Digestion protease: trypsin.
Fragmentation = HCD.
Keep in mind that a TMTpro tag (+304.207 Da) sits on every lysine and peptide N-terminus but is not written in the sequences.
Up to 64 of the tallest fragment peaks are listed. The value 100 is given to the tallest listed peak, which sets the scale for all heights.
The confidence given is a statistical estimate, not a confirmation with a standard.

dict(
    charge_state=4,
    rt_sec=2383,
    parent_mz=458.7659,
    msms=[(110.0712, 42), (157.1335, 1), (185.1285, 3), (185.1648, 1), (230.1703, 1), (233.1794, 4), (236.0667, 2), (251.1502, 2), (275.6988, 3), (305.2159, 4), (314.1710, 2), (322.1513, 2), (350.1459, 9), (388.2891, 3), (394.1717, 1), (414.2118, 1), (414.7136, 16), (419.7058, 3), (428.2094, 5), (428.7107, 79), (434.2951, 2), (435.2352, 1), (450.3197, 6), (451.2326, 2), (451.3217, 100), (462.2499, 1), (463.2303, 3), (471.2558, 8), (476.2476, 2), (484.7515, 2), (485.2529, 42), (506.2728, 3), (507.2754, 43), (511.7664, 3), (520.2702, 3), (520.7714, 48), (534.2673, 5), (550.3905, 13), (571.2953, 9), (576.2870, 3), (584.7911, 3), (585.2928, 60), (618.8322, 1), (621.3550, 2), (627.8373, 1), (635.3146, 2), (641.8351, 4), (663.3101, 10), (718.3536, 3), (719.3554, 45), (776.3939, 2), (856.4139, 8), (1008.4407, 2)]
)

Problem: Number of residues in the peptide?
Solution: It has 11 residues.

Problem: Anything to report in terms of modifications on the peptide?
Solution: No reportable modification.

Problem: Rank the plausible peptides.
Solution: SDPDHLAELVK (confident, 99%)

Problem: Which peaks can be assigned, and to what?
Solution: 110.0712 -> imm(H), 157.1335 -> LA-CO internal, 185.1285 -> LA internal, 251.1502 -> HL internal, 275.6988 -> y2^2+, 305.2159 -> tag ion, 314.1710 -> LAE internal, 350.1459 -> PDH internal, 419.7058 -> b5-H2O^2+, 428.7107 -> b5^2+, 434.2951 -> y1-NH3, 451.2326 -> HLAE internal, 451.3217 -> y1, 463.2303 -> PDHL internal, 476.2476 -> b6-H2O^2+, 485.2529 -> b6^2+, 507.2754 -> b2, 511.7664 -> b7-H2O^2+, 520.7714 -> b7^2+, 534.2673 -> PDHLA internal, 550.3905 -> y2, 576.2870 -> b8-H2O^2+, 585.2928 -> b8^2+, 641.8351 -> b9^2+, 663.3101 -> PDHLAE internal, 719.3554 -> b4, 856.4139 -> b5